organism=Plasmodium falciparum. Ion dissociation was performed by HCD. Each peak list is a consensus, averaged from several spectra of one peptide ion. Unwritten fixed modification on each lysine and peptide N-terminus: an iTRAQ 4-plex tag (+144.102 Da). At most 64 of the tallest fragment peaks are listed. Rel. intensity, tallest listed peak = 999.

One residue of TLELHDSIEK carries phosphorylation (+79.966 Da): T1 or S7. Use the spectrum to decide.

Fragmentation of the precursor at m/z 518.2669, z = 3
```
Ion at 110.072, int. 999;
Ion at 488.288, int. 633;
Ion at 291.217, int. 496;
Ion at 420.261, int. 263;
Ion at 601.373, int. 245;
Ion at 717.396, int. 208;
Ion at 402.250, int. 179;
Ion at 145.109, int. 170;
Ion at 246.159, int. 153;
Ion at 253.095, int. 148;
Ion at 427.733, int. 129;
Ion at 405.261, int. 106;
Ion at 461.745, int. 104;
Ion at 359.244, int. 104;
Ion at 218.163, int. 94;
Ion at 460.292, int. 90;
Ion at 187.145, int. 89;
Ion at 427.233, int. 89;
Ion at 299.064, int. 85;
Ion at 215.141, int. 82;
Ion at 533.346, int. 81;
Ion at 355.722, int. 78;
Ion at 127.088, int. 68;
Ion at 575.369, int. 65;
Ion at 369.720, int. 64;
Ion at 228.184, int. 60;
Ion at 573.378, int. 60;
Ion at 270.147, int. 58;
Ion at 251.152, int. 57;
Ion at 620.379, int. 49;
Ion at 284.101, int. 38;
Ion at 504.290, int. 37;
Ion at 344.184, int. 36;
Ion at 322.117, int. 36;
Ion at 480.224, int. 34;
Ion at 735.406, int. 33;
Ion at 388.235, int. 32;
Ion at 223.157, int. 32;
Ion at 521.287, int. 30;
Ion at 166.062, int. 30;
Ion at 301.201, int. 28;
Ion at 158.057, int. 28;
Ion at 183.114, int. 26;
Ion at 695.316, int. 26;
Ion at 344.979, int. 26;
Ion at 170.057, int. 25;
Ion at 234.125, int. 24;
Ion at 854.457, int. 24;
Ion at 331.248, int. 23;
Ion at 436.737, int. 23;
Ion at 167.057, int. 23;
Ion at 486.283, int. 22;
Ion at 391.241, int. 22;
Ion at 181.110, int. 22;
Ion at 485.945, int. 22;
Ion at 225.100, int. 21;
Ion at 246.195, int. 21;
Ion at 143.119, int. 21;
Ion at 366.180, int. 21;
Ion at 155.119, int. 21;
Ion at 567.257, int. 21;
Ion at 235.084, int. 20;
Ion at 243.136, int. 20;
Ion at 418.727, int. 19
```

Placement on S7 fits b1 at 246.159, b3 at 488.288 and b4 at 601.373; placement on T1 does not. The modification is on S7: TLELHDS[Phospho]IEK.

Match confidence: 99%
Ions assigned: 110.072 -> imm(H); 145.109 -> tag ion; 215.141 -> internal LE-CO; 218.163 -> a1; 223.157 -> internal LH-CO; 225.100 -> internal HD-CO; 243.136 -> internal LE; 246.159 -> b1; 251.152 -> internal LH; 253.095 -> internal HD; 291.217 -> y1; 331.248 -> a2; 359.244 -> b2; 366.180 -> internal LHD; 369.720 -> b5²⁺; 402.250 -> y2-H2O; 420.261 -> y2; 427.233 -> b6²⁺; 427.733 -> y6-H3PO4²⁺; 460.292 -> a3; 461.745 -> b7-H3PO4²⁺; 488.288 -> b3; 533.346 -> y3; 573.378 -> a4; 601.373 -> b4; 717.396 -> y5-H3PO4; 854.457 -> y6-H3PO4